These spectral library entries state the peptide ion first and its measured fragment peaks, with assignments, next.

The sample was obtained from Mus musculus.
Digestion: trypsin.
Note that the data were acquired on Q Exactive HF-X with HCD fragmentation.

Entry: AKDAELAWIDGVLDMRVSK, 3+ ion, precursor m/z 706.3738
ion 147.113: 0.169 [y1+]
ion 155.082: 0.145
ion 155.118: 0.123
ion 159.092: 0.403 [W immonium]
ion 167.081: 0.119
ion 183.113: 0.162 [b2-NH3+]
ion 183.149: 0.128
ion 184.109: 0.150
ion 186.124: 0.286
ion 200.139: 0.427 [b2+]
ion 201.123: 0.138
ion 209.092: 0.296
ion 212.103: 0.176
ion 215.138: 0.198
ion 223.156: 0.277
ion 226.119: 0.516
ion 226.155: 0.190
ion 228.135: 0.161
ion 229.118: 0.121
ion 243.143: 0.141
ion 251.150: 0.391
ion 267.115: 0.128
ion 279.695: 0.269
ion 283.142: 0.134
ion 283.177: 0.370
ion 301.187: 0.131
ion 315.166: 0.175 [b3+]
ion 316.114: 0.139 [int DAE]
ion 364.235: 0.176
ion 365.194: 0.317
ion 394.206: 0.159
ion 412.222: 0.272
ion 430.194: 0.109
ion 500.232: 0.196
ion 502.780: 0.125 [y9++]
ion 515.960: 0.132
ion 516.297: 0.149
ion 527.248: 0.448
ion 560.294: 0.114 [y10++]
ion 604.827: 0.109
ion 620.360: 0.382 [y5+]
ion 628.333: 0.183 [b6+]
ion 641.284: 0.126
ion 642.269: 0.176
ion 649.128: 0.112
ion 656.342: 0.160
ion 668.386: 0.169
ion 668.880: 0.246
ion 670.305: 0.123
ion 687.325: 0.107
ion 699.370: 0.324 [b7+]
ion 700.364: 0.124 [prec-H2O+++]
ion 709.391: 0.142
ion 709.892: 0.338
ion 711.066: 0.111
ion 729.351: 0.113
ion 735.380: 0.328 [y6+]
ion 742.383: 0.108
ion 743.371: 0.120
ion 745.394: 0.148 [y13++]
ion 752.356: 0.107
ion 765.423: 0.111
ion 767.395: 0.138
ion 769.393: 0.170
ion 770.374: 0.120
ion 773.446: 0.540
ion 773.944: 1.000
ion 781.784: 0.122
ion 798.398: 0.109
ion 799.394: 0.134
ion 809.389: 0.163
ion 813.402: 0.119
ion 819.467: 0.130
ion 826.404: 0.185
ion 830.945: 0.132
ion 831.452: 0.430 [y7-NH3+]
ion 848.469: 0.407 [y7+]
ion 849.444: 0.167
ion 854.424: 0.109
ion 857.440: 0.171 [y15-H2O++]
ion 858.430: 0.144
ion 866.412: 0.277
ion 867.400: 0.212
ion 870.448: 0.109
ion 883.426: 0.262
ion 884.424: 0.282 [b16-NH3++]
ion 885.440: 0.319 [b8+]
ion 887.483: 0.173
ion 888.474: 0.129
ion 897.474: 0.115
ion 898.462: 0.106
ion 956.465: 0.124
ion 959.474: 0.152 [y17++]
ion 998.500: 0.122
ion 1002.054: 0.197
ion 1004.557: 0.337 [y9+]
ion 1069.546: 0.122
ion 1119.585: 0.550 [y10+]
ion 1170.562: 0.121 [b11+]
ion 1232.661: 0.206 [y11+]
Est. probability: 99%

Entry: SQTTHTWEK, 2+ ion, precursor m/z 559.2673
ion 84.045: 0.082 [E-H2O immonium]
ion 84.081: 0.454 [K-NH3 immonium]
ion 86.097: 0.196
ion 101.071: 0.116 [Q immonium]
ion 101.108: 0.056 [K immonium]
ion 105.066: 0.619
ion 110.071: 0.252 [H immonium]
ion 129.102: 1.000 [y1-H2O+]
ion 130.065: 0.062
ion 130.086: 0.378 [y1-NH3+]
ion 147.113: 0.757 [y1+]
ion 164.034: 0.049
ion 175.071: 0.054
ion 175.120: 0.060
ion 181.060: 0.247
ion 186.123: 0.087
ion 190.053: 0.133
ion 198.087: 0.056 [b2-H2O+]
ion 199.072: 0.164 [b2-NH3+]
ion 216.098: 0.859 [b2+]
ion 216.135: 0.072
ion 239.113: 0.065
ion 242.028: 0.058
ion 258.144: 0.157 [y2-H2O+]
ion 260.196: 0.090
ion 272.088: 0.060
ion 276.155: 0.164 [y2+]
ion 279.137: 0.084
ion 288.139: 0.047
ion 290.097: 0.248
ion 299.135: 0.058 [b3-H2O+]
ion 317.146: 0.115 [b3+]
ion 340.161: 0.085 [int TTH]
ion 350.188: 0.054
ion 350.676: 0.059 [y5++]
ion 352.196: 0.167
ion 361.201: 0.080
ion 375.184: 0.058
ion 403.187: 0.055
ion 410.406: 0.060
ion 410.461: 0.055
ion 415.260: 0.062
ion 430.571: 0.097
ion 441.209: 0.098 [int TTHT]
ion 442.718: 0.090 [y7-H2O++]
ion 451.719: 0.081 [y7++]
ion 462.233: 0.224 [y3+]
ion 467.846: 0.071
ion 473.253: 0.053
ion 473.585: 0.054
ion 479.722: 0.051
ion 481.747: 0.068
ion 488.191: 0.091
ion 498.230: 0.089
ion 506.751: 0.084 [y8-H2O++]
ion 507.239: 0.203 [y8-NH3++]
ion 516.263: 0.084
ion 524.775: 0.061
ion 525.935: 0.059
ion 527.247: 0.075
ion 532.272: 0.106
ion 532.741: 0.185
ion 537.261: 0.144
ion 541.247: 0.052
ion 541.795: 0.122
ion 543.613: 0.051
ion 543.788: 0.050
ion 545.971: 0.055
ion 548.288: 0.063
ion 550.261: 0.173 [prec-H2O++]
ion 550.793: 0.200
ion 551.282: 0.076
ion 552.315: 0.074
ion 553.976: 0.172
ion 554.305: 0.115
ion 555.252: 0.052 [b5+]
ion 563.283: 0.256 [y4+]
ion 570.321: 0.117
ion 574.326: 0.090
ion 581.320: 0.050
ion 588.335: 0.145
ion 609.278: 0.049
ion 627.296: 0.051
ion 629.394: 0.114
ion 636.830: 0.065
ion 638.287: 0.068 [b6-H2O+]
ion 645.347: 0.197
ion 653.863: 0.053
ion 656.297: 0.079 [b6+]
ion 683.337: 0.053
ion 687.377: 0.061
ion 695.372: 0.060
ion 700.342: 0.318 [y5+]
ion 700.863: 0.077
ion 709.374: 0.160
ion 751.903: 0.057
ion 756.350: 0.086
ion 801.386: 0.274 [y6+]
ion 884.424: 0.085 [y7-H2O+]
ion 902.435: 0.471 [y7+]
Est. probability: 99%